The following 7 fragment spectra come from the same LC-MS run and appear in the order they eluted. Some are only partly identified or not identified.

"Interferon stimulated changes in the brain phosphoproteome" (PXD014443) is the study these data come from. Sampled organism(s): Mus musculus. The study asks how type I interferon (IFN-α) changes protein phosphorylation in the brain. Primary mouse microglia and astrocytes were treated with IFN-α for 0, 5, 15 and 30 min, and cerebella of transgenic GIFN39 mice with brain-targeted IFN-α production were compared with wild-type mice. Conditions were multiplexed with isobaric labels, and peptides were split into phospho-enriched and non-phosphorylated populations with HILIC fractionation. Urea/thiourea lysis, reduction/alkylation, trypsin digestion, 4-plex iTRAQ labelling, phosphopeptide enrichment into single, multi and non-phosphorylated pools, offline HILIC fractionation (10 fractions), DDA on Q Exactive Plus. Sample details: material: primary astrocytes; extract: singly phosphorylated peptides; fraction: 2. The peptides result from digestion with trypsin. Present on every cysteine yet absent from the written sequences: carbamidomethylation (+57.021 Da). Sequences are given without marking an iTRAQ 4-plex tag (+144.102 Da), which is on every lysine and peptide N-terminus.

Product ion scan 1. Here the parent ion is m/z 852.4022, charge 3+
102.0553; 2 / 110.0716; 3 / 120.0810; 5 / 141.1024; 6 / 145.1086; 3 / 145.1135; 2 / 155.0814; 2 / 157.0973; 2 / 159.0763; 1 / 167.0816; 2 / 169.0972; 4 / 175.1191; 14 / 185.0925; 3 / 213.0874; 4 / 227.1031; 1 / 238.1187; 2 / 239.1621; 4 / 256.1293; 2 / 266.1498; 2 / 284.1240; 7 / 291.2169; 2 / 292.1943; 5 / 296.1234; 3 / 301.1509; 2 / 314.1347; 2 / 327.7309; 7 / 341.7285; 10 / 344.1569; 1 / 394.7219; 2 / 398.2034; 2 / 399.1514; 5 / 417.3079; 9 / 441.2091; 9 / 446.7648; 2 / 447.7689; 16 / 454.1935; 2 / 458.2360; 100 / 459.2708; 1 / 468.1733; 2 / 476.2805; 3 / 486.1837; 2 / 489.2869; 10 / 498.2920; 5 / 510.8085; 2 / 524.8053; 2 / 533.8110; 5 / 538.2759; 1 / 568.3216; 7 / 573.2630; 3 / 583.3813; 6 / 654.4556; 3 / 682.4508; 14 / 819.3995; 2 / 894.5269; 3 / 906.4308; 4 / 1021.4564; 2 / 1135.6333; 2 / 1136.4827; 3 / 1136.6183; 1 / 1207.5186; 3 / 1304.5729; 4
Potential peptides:
1. KPS[+79.9663]VPDTASPADDSFVDPGER (prob. 99%)
Theoretical neutral mass: 2554.1832 Da | Intensity explained: 81% | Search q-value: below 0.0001 | Protein: SH2/SH3 adapter protein Nck1 (Nck1, Q99M51) | Residues: 83-103 | Taxon: Mus musculus | Order taken from the database: P2-S9, F15-V16, P18-E20
Fragment assignments:
  175.1191 y1
  458.2360 y4
  573.2630 y5
  819.3995 y7
  906.4308 y8
  1021.4564 y9
  1136.4827 y10
  1207.5186 y11
  1304.5729 y12
  417.3079 b1
  344.1569 y3-NH3
  441.2091 y4-NH3
  583.3813 b3-H3PO4
  292.1943 b3-H3PO4++
  682.4508 b4-H3PO4
  341.7285 b4-H3PO4++
  894.5269 b6-H3PO4
  447.7689 b6-H3PO4++
  498.2920 b7-H3PO4++
  538.2759 b7-H2O++
  533.8110 b8-H3PO4++
  141.1024 internal PA-CO
  155.0814 internal PG
  157.0973 internal SP-CO
  159.0763 internal AS
  167.0816 internal SP-H2O
  169.0972 internal PA
  185.0925 internal SP
  213.0874 internal PD
  238.1187 internal ASP-H2O
  256.1293 internal ASP
  284.1240 internal PAD
  296.1234 internal PDT-H2O
  314.1347 internal PDT
  399.1514 internal PADD
  486.1837 internal PADDS
  102.0553 imm. E
  120.0810 imm. F
  145.1086 tag ion

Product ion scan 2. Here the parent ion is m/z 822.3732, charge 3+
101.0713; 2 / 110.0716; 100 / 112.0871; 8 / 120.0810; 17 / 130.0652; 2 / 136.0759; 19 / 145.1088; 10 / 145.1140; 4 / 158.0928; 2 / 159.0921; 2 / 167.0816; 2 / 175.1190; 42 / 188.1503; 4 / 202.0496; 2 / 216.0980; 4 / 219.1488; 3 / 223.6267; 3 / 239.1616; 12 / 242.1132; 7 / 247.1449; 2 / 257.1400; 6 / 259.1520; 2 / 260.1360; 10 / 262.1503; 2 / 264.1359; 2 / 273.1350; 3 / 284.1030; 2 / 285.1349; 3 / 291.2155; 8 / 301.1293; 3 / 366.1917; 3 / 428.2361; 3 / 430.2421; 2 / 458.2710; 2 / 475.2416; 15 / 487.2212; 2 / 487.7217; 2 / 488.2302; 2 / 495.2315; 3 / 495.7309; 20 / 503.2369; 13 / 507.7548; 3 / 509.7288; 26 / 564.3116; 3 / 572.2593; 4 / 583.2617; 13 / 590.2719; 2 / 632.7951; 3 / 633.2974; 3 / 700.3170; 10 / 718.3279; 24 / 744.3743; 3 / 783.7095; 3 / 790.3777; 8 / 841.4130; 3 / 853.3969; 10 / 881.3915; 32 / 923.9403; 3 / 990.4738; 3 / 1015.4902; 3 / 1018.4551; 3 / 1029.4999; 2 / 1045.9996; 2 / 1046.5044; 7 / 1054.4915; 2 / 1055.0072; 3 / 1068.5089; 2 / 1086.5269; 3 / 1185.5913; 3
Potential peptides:
1. DGWSQYHFVASSS[+79.9663]TIERDR (prob. 30%)
2. DGWSQYHFVASS[+79.9663]STIERDR (prob. 25%)
3. DGWSQYHFVAS[+79.9663]SSTIERDR (prob. 20%)
4. DGWSQYHFVASSST[+79.9663]IERDR (prob. 20%)
The doubt is over which residue is modified.
Protein: Catenin delta-2 (Ctnnd2, O35927) | Residues: 1051-1069 | Taxon: Mus musculus
Fragment assignments, taking the likeliest candidate:
  175.1190 y1
  223.6267 y3++
  260.1360 b1
  503.2369 b3
  590.2719 b4
  718.3279 b5
  881.3915 b6
  1018.4551 b7
  509.7288 b7++
  583.2617 b8++
  632.7951 b9++
  158.0928 y1-NH3
  428.2361 y3-H2O
  1054.4915 y18-H3PO4++
  572.2593 b4-H2O
  700.3170 b5-H2O
  475.2416 a3
  853.3969 a6
  216.0980 internal SQ
  219.1488 internal FV-CO
  247.1449 internal FV
  257.1400 internal HF-CO
  273.1350 internal YH-CO
  285.1349 internal HF
  301.1293 internal YH
  101.0713 imm. Q
  110.0716 imm. H
  112.0871 imm. R-NH3
  120.0810 imm. F
  136.0759 imm. Y
  159.0921 imm. W
  145.1088 tag ion
  633.2974 b9++ 13C

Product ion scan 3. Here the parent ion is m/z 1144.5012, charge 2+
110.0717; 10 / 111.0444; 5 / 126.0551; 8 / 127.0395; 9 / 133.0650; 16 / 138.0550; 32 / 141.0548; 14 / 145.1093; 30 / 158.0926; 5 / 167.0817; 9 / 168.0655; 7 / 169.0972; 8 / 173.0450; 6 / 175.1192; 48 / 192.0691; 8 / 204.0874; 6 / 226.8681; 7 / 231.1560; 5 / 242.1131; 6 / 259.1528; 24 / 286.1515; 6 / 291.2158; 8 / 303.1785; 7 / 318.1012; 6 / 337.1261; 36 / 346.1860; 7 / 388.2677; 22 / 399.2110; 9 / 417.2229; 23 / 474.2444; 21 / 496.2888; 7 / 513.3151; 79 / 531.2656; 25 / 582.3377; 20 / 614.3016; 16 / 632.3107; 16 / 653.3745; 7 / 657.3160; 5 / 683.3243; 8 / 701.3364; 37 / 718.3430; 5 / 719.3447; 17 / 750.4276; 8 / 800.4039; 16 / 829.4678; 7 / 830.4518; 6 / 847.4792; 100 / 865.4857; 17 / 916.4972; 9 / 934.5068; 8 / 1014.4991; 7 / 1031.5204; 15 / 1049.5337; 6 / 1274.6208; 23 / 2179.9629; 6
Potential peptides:
1. NSAGGTSVGWDS[+79.9663]PPAS[+79.9663]PLQR (prob. 70%)
2. NSAGGTS[+79.9663]VGWDSPPAS[+79.9663]PLQR (prob. 25%)
The doubt is over which residue is modified.
Protein: Alpha-1-syntrophin (Snta1, Q61234) | Residues: 172-191 | Taxon: Mus musculus
Fragment assignments, taking the likeliest candidate:
  175.1192 y1
  303.1785 y2
  513.3151 y4
  259.1528 b1
  346.1860 b2
  417.2229 b3
  474.2444 b4
  531.2656 b5
  632.3107 b6
  719.3447 b7
  158.0926 y1-NH3
  286.1515 y2-NH3
  496.2888 y4-NH3
  582.3377 y5-H3PO4
  653.3745 y6-H3PO4
  750.4276 y7-H3PO4
  847.4792 y8-H3PO4
  399.2110 b3-H2O
  614.3016 b6-H2O
  701.3364 b7-H2O
  800.4039 b8-H2O
  231.1560 a1
  169.0972 internal PA
  145.1093 tag ion

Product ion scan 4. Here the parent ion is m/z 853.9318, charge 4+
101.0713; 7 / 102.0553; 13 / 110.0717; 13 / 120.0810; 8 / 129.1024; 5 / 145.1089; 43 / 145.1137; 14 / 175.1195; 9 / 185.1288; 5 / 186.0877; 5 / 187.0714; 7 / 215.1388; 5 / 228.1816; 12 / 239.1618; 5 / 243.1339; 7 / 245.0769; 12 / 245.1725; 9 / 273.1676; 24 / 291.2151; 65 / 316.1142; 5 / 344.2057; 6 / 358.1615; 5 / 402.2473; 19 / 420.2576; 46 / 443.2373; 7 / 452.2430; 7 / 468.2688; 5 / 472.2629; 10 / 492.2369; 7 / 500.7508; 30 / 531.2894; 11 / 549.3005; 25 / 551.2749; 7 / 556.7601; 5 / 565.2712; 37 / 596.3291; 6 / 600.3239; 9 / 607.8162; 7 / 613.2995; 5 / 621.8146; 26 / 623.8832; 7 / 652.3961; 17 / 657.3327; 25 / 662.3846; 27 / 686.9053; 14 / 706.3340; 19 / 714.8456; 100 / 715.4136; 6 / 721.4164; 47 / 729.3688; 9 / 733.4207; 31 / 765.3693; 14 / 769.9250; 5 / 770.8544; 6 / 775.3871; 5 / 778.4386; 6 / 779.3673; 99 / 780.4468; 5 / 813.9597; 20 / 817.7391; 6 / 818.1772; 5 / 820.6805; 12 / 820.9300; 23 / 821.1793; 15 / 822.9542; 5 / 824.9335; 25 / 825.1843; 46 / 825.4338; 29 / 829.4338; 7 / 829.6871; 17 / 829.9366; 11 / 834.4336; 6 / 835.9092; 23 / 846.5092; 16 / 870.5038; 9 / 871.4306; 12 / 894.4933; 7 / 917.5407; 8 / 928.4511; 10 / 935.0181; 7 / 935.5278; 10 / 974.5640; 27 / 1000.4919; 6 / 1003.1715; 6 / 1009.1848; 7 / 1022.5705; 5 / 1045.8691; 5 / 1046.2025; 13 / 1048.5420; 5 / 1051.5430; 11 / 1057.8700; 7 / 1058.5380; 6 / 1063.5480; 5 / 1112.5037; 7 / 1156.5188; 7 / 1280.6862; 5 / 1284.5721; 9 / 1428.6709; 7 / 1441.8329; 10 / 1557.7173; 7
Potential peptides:
1. QAQQERDELADEIANSS[+79.9663]GKGALALEEK (prob. 85%)
2. QAQQERDELADEIANS[+79.9663]SGKGALALEEK (prob. 10%)
The doubt is over which residue is modified.
Theoretical neutral mass: 3411.6884 Da | Intensity explained: 66% | Protein: Myosin-9 (Myh9, Q8VDD5) | Residues: 1698-1724 | Taxon: Mus musculus | Order taken from the database: S16-S17
Fragment assignments, taking the likeliest candidate:
  291.2151 y1
  420.2576 y2
  549.3005 y3
  662.3846 y4
  733.4207 y5
  846.5092 y6
  917.5407 y7
  974.5640 y8
  623.8832 y9++
  652.3961 y10++
  273.1676 b1
  344.2057 b2
  472.2629 b3
  600.3239 b4
  729.3688 b5
  443.2373 b6++
  1000.4919 b7
  500.7508 b7++
  565.2712 b8++
  621.8146 b9++
  657.3327 b10++
  714.8456 b11++
  1557.7173 b12
  779.3673 b12++
  835.9092 b13++
  871.4306 b14++
  928.4511 b15++
  402.2473 y2-H2O
  531.2894 y3-H2O
  715.4136 y5-H2O
  686.9053 y11-H3PO4++
  822.9542 y14-H3PO4++
  492.2369 b7-NH3++
  1112.5037 b8-NH3
  556.7601 b8-NH3++
  613.2995 b9-NH3++
  706.3340 b11-NH3++
  770.8544 b12-NH3++
  245.1725 a1
  829.4338 precursor-H3PO4++++
  185.1288 internal LA
  186.0877 internal AN
  187.0714 internal AD
  215.1388 internal EL-CO
  243.1339 internal EL
  245.0769 internal DE
  316.1142 internal ADE
  358.1615 internal DEL
  101.0713 imm. Q
  102.0553 imm. E
  145.1089 tag ion
  829.6871 precursor-H3PO4++++ 13C
  829.9366 precursor-H3PO4++++ 13C2

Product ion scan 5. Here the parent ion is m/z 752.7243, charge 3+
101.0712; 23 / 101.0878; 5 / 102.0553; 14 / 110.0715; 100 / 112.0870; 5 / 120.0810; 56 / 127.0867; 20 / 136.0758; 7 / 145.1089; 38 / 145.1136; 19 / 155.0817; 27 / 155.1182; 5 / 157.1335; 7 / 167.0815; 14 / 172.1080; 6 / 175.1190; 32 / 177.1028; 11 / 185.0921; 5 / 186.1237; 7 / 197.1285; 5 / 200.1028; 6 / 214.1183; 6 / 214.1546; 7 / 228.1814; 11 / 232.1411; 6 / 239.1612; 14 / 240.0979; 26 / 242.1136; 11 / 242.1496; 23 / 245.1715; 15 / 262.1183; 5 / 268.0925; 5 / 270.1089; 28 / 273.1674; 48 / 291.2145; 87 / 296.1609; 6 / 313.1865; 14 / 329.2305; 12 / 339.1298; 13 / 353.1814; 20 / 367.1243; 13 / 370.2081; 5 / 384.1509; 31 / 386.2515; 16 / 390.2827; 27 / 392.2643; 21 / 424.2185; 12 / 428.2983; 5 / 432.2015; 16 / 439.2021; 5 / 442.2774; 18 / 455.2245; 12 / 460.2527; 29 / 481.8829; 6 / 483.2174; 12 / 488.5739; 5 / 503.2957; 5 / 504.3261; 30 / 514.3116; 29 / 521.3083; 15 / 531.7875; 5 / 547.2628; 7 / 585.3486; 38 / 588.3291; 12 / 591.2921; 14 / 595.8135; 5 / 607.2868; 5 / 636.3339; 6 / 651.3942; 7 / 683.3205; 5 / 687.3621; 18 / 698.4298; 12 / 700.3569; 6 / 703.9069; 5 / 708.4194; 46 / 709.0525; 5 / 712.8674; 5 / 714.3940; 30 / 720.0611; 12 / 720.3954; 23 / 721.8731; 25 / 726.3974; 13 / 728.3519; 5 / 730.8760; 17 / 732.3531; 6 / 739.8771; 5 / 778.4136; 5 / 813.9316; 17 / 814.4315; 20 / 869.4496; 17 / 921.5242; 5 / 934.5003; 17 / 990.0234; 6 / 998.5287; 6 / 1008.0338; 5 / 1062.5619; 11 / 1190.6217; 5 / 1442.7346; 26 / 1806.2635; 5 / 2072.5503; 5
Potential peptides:
1. QLQALSS[+79.9663]ELAQARDETK (prob. 90%)
2. QLQALS[+79.9663]SELAQARDETK (prob. 10%)
The doubt is over which residue is modified.
Theoretical neutral mass: 2255.1402 Da | Intensity explained: 32% | Protein: Radixin (Rdx, P26043) | Residues: 527-543 | Taxon: Mus musculus | Order taken from the database: S6-E8, A10-R13
Fragment assignments, taking the likeliest candidate:
  291.2145 y1
  392.2643 y2
  521.3083 y3
  636.3339 y4
  1062.5619 y8
  531.7875 y8++
  588.3291 y9++
  273.1674 b1
  386.2515 b2
  514.3116 b3
  585.3486 b4
  698.4298 b5
  503.2957 y3-H2O
  687.3621 y11-H3PO4++
  730.8760 y12-H3PO4++
  934.5003 b16-H3PO4++
  245.1715 a1
  720.0611 precursor-H3PO4+++
  313.1865 internal LQA
  101.0712 imm. Q
  102.0553 imm. E
  112.0870 imm. R-NH3
  145.1089 tag ion
  720.3954 precursor-H3PO4+++ 13C

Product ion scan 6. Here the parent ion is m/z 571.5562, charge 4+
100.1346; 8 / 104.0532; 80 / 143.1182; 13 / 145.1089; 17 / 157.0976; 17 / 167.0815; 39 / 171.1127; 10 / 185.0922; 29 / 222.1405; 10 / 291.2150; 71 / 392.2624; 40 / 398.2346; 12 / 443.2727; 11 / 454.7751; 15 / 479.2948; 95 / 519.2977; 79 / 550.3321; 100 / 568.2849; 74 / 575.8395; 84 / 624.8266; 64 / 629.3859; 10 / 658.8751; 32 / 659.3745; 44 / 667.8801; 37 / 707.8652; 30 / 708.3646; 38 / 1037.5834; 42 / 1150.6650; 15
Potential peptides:
1. LSRQPS[+79.9663]IELPSMAVASTK (prob. 95%)
Theoretical neutral mass: 2282.1949 Da | Intensity explained: 91% | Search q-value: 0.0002 | Protein: Lymphocyte-specific protein 1 (Lsp1, P19973) | Residues: 238-255 | Taxon: Mus musculus | Order taken from the database: L1-Q4, P5-E8, P10-V14
Fragment assignments:
  291.2150 y1
  392.2624 y2
  479.2948 y3
  550.3321 y4
  629.3859 b4
  568.2849 b8++
  624.8266 b9++
  398.2346 b6-H3PO4++
  454.7751 b7-H3PO4++
  1037.5834 b8-H3PO4
  519.2977 b8-H3PO4++
  1150.6650 b9-H3PO4
  575.8395 b9-H3PO4++
  667.8801 b11-H3PO4++
  707.8652 b11-H2O++
  143.1182 internal AV-CO
  157.0976 internal PS-CO
  167.0815 internal PS-H2O
  171.1127 internal AV
  185.0922 internal PS
  104.0532 imm. M
  145.1089 tag ion
  708.3646 b11-H2O++ 13C

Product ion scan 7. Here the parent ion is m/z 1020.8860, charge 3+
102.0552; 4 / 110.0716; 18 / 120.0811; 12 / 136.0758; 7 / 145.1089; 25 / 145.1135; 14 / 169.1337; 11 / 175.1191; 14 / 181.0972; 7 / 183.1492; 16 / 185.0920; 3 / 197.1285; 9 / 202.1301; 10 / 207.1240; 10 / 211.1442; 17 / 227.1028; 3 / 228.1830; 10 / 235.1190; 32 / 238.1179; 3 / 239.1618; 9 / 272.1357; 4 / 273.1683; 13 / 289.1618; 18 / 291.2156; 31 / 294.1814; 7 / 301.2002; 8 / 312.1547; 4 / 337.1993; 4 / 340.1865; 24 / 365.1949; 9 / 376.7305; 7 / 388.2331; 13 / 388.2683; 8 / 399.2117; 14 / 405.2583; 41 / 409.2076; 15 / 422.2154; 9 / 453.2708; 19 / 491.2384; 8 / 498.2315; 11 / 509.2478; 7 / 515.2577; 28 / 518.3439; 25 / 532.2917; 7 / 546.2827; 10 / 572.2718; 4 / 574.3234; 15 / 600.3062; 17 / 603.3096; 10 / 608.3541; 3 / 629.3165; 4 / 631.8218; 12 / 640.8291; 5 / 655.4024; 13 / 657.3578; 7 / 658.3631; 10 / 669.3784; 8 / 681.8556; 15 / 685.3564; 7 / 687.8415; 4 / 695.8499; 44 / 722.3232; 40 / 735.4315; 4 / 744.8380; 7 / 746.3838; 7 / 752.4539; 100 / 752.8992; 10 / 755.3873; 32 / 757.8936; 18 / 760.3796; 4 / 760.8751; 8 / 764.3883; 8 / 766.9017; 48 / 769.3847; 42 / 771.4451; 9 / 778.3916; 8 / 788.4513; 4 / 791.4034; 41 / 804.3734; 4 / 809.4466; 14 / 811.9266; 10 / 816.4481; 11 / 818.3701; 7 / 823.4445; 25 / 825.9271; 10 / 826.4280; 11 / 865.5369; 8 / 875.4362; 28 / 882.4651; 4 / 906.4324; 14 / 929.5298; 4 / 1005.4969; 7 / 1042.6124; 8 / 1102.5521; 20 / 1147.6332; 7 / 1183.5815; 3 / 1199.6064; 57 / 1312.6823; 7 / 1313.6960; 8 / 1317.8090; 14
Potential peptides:
1. QGS[+79.9663]FTIDKPSSNIPIELIPHINK (prob. 95%)
Theoretical neutral mass: 3059.6422 Da | Intensity explained: 37% | Protein: Centrosomal protein of 170 kDa (Cep170, Q6A065) | Residues: 827-849 | Taxon: Mus musculus | Order taken from the database: G2-I13, P14-L17
Fragment assignments:
  291.2156 y1
  405.2583 y2
  518.3439 y3
  655.4024 y4
  752.4539 y5
  376.7305 y5++
  865.5369 y6
  1317.8090 y10
  273.1683 b1
  388.2331 y2-NH3
  735.4315 y5-NH3
  399.2117 b3-H3PO4
  546.2827 b4-H3PO4
  875.4362 b7-H3PO4
  1147.6332 b8-H3PO4
  574.3234 b8-H3PO4++
  766.9017 b12-H3PO4++
  823.4445 b13-H3PO4++
  340.1865 internal PIE
  365.1949 internal HIN
  453.2708 internal IPIE
  102.0552 imm. E
  110.0716 imm. H
  120.0811 imm. F
  145.1089 tag ion